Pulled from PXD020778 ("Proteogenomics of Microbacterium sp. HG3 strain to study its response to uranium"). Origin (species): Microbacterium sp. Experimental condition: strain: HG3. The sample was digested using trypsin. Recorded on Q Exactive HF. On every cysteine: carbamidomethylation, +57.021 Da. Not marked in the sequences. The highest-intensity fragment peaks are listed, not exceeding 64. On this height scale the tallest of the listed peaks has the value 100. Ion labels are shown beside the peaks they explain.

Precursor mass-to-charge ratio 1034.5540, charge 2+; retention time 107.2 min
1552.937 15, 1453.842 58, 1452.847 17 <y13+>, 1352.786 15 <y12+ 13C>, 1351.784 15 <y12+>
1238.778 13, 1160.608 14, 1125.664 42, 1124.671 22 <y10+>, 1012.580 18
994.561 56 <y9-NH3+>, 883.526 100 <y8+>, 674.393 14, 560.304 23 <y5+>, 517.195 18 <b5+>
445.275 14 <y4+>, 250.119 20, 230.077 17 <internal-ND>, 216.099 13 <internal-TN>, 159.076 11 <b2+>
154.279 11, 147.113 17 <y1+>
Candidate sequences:
1. ASNDEVTNLIQPIIDQAVK (confidence 0.99)
Mods: none; Elemental formula: C89H150N24O32; Theoretical neutral mass: 2067.0848 Da; Explained intensity: 62%; Bonds covered: 9 of 18; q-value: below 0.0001; Neutral mass: 2067.093 Da